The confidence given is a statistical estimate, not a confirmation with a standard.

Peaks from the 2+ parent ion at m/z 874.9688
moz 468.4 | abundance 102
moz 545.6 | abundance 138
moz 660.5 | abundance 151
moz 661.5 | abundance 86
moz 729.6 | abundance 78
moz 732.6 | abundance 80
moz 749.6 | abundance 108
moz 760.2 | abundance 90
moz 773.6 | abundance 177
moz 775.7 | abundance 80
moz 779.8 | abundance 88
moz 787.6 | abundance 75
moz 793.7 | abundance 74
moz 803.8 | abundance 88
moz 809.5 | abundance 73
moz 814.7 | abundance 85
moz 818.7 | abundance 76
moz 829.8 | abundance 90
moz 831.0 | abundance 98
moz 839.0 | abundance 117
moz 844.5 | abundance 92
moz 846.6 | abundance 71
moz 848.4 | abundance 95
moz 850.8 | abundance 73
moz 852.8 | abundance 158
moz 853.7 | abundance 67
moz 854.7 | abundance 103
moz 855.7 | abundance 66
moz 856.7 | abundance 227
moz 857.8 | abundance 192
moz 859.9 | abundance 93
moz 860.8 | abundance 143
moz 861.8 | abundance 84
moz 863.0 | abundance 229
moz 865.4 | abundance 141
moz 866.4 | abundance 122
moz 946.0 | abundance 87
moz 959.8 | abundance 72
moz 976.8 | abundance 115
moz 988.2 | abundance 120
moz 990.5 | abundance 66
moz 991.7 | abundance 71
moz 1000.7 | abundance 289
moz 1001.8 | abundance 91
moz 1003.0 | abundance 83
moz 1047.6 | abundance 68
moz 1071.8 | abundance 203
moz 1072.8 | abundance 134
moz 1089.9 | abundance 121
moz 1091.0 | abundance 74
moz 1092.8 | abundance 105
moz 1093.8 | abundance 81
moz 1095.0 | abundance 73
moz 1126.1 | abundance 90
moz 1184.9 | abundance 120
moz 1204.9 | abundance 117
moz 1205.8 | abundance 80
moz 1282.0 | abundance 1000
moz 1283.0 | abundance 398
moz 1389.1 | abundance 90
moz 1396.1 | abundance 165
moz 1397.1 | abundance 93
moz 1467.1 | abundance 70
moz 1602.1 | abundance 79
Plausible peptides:
#1 GPQANPLAQVLDALGER [99%]
PTMs: none
Molecular formula: C75H125N23O25
Error: +0.8 ppm
Intensity explained: 49%
Cleavages seen: 10 of 16
Fragment matches: 1282.0 [y12], 1283.0 [y12 M+1], 1000.7 [y9], 1071.8 [y10], 773.6 [y7], 1396.1 [y13], 660.5 [y6 or b7-H2O], 545.6 [y5], 1089.9 [b11], 1184.9 [y11], 1204.9 [b12], 976.8 [b10], 749.6 [b8], 854.7 [y8-H2O], 468.4 [b5], 1397.1 [y13 M+1], 1001.8 [y9 M+1], 732.6 [b8-NH3], 1205.8 [b12 M+1], 1091.0 [b11 M+1], 959.8 [b10-NH3], 846.6 [y16++], 1467.1 [y14]

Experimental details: The sample analysed here came from Selaginella moellendorffii. Sample details: run type: fraction series; material: green tissue; extract: native protein extract, size exclusion chromatography; fraction: SEC fraction 20. Protein cleavage by trypsin. Instrument for these spectra: Orbitrap Fusion Lumos. Expect fragment mass errors of up to 0.5 m/z.